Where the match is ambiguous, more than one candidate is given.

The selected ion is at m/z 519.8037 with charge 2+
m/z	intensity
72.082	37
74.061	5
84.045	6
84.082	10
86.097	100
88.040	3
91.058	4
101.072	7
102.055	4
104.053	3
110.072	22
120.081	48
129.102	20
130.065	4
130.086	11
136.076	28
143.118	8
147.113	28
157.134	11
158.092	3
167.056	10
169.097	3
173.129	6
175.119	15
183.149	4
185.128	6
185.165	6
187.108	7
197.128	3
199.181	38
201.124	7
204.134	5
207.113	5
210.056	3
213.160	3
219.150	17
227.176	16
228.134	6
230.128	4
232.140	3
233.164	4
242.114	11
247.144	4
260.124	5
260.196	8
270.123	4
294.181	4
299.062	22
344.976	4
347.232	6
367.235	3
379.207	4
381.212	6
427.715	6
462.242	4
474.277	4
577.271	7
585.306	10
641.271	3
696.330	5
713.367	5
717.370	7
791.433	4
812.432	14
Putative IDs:
* LIVQGFSFK, almost certain, 99%
Elemental formula: C51H79N11O12; Theoretical neutral mass: 1037.5910 Da; Matched intensity: 56%; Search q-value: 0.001; Protein: Calcipressin-like protein (rcan-1, P53806); Observed mass: 1037.593 Da; Residues the ladder does not order: G5-F6
Assignments:
147.113	y1 +K
294.181	y2 +F
381.212	y3 +S
585.306	y5 +GF
713.367	y6 +Q
812.432	y7 +V
227.176	b2 +LI
129.102	y1-H2O
130.086	y1-NH3
696.330	y6-NH3
199.181	a2
185.165	int IV-CO
213.160	int IV
228.134	int VQ
72.082	imm. V
84.045	imm. Q-NH3
84.082	imm. K-NH3
86.097	imm. L/I
101.072	imm. Q
120.081	imm. F

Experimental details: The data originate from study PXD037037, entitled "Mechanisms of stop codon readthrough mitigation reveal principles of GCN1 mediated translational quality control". Species listed for the study: Caenorhabditis elegans and Homo sapiens. Protease used: trypsin. Mass spectrometer: Q Exactive HF. Fragmentation method: HCD.